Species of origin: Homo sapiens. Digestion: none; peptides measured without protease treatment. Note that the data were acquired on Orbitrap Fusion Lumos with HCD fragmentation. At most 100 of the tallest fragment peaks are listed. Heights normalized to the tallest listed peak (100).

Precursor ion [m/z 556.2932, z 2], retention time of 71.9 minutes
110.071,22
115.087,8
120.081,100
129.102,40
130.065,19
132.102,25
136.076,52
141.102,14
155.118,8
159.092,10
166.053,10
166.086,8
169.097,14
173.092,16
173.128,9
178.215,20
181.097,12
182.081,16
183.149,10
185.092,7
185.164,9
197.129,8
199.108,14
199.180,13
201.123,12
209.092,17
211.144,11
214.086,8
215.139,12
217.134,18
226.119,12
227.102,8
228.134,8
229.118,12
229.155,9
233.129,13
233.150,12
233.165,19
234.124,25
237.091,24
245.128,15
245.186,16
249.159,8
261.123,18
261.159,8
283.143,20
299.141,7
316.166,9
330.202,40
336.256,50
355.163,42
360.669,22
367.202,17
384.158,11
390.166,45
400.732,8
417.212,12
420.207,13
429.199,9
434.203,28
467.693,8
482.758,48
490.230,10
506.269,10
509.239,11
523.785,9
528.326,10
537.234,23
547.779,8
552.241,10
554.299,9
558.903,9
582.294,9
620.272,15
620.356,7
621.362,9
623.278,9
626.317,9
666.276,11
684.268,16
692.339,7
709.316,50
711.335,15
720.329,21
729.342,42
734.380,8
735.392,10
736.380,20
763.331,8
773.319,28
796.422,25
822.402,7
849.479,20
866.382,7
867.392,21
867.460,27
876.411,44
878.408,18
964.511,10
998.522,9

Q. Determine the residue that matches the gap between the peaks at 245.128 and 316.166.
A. Between the peaks lies a gap of 71.038, matching alanine (A), for which the residue mass is 71.037.

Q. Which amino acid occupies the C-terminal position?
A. L/I, that is, leucine or isoleucine.

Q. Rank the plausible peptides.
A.
1) FPAGLEDHIL - 99%

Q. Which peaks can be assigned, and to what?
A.
132.102  y1
245.186  y2
626.317  y5
796.422  y7
867.460  y8
964.511  y9
482.758  y9++
245.128  b2
316.166  b3
867.392  b8
434.203  b8++
217.134  a2
547.779  prec-NH3++
226.119  int. PAG
110.071  H immonium
120.081  F immonium